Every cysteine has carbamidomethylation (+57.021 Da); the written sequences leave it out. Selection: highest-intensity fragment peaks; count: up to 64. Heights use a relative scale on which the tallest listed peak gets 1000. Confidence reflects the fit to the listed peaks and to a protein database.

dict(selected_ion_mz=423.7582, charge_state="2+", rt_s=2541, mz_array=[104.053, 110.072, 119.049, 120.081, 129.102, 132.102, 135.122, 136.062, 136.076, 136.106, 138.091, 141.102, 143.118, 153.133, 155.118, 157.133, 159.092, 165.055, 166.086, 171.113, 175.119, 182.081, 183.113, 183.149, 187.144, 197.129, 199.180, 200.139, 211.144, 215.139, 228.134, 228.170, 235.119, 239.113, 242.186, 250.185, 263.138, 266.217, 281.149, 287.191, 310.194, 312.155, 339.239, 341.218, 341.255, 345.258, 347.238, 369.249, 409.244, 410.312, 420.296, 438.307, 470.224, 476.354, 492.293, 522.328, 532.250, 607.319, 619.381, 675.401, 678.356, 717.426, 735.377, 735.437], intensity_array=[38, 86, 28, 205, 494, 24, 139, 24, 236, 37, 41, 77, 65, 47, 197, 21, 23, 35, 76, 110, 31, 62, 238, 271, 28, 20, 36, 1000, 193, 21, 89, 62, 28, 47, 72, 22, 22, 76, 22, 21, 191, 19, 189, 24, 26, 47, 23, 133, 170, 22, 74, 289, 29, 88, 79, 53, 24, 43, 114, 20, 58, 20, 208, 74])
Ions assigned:
imm Y 136.076
y1 182.081
a2 200.139
b2 228.134
y2-H2O 263.138
y2 281.149
y5^2 310.194
internal PIK 339.239
internal IKV 341.255
y3 409.244
internal PIKV 438.307
y4 522.328
y5 619.381
Suggested sequence: NLPIKVY
Confidence: 75%
Alternative assignments: something unlisted - 25%
Observed mass: 845.502 Da

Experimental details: Sampled organism(s): Mus musculus. Sample conditions: treatment: pulsed SILAC heavy lysine diet. The protein sample was treated with trypsin for digestion. The fragmentation method was HCD.